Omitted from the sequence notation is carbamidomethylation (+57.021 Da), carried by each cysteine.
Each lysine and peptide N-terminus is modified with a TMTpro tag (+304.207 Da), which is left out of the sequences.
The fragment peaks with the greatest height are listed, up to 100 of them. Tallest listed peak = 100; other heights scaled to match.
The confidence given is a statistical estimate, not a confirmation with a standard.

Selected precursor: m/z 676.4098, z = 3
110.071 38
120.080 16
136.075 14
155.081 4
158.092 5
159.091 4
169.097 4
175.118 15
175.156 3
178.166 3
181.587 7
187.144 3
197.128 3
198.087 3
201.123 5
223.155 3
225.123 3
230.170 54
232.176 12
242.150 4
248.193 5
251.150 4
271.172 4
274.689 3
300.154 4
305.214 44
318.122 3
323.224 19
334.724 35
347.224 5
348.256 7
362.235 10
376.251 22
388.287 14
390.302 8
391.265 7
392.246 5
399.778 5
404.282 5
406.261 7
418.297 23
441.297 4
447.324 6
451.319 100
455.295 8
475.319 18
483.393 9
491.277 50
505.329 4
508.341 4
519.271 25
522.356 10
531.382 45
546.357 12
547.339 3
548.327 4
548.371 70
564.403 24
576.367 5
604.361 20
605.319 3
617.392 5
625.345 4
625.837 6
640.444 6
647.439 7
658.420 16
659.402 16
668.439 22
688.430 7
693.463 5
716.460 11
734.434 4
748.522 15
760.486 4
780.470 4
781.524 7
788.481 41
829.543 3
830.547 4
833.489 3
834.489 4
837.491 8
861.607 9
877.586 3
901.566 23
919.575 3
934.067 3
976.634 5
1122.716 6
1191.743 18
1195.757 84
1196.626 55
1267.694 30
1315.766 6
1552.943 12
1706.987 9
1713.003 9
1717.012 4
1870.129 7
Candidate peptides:
  ILHLQGEGDIVPK (confidence 99%)
Mods: only the fixed ones; Molecular formula: C80[13C]14H157N19[15N]4O25; Monoisotopic mass: 2026.2072 Da; Precursor error: +0.2 ppm; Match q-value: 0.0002; Protein match: Kinesin-like protein KIF20A (Kif20a, P97329); Protein positions: 387-399
Fragment matches: 451.319 -> y1 | 548.371 -> y2 | 274.689 -> y2(2+) | 647.439 -> y3 | 418.297 -> b1 | 531.382 -> b2 | 668.439 -> b3 | 334.724 -> b3(2+) | 781.524 -> b4 | 391.265 -> b4(2+) | 455.295 -> b5(2+) | 548.327 -> b7(2+) | 1267.694 -> b9 | 625.345 -> b9-H2O(2+) | 625.837 -> b9-NH3(2+) | 390.302 -> a1 | 640.444 -> a3 | 110.071 -> immonium H | 305.214 -> intact tag

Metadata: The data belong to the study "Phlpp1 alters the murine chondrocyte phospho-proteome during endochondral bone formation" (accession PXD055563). The material is from Mus musculus. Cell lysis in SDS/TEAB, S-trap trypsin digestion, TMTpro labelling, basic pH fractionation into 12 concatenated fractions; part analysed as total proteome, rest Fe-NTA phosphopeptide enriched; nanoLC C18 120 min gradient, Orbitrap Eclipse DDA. Sample conditions: material: chondrocytes; extract: total protein (unenriched); fraction: 11. Proteins were cut into peptides with trypsin.